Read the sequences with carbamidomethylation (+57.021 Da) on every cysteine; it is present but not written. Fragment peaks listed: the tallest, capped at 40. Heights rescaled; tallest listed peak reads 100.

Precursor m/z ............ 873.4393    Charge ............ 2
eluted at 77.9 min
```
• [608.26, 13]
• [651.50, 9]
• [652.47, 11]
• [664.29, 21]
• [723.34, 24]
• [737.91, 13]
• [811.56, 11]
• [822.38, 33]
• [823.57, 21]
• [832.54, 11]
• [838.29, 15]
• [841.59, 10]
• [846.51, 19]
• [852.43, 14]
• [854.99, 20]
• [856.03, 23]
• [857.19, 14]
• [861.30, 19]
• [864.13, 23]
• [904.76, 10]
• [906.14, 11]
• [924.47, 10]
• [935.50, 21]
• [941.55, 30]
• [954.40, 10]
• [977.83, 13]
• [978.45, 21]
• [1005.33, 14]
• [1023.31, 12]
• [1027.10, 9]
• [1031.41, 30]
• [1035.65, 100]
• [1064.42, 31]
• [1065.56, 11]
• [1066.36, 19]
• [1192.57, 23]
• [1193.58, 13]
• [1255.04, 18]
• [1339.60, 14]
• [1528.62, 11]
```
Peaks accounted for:
608.26	y6
723.34	y7
822.38	y8
935.50	y9
1064.42	y10
1192.57	y11
1339.60	y12
924.47	b8
1528.62	b14
664.29	b6-H2O
823.57	y8 isotope
1065.56	y10 isotope
1193.58	y11 isotope
Proposed peptide: FTSAFQEIVDAYGVAK
Confidence: firm
Theoretical neutral mass: 1744.8672 Da
Error: -1.8 ppm
Intensity explained: 32%
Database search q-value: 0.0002
Measured neutral mass: 1744.864 Da
Order taken from the database: F1-A4, A11-V14, A15-K16

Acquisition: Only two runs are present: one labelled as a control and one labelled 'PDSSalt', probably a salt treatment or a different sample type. Digest: trypsin. Fragmentation | CID. Fragments were measured at unit resolution, so match them within 0.5 m/z.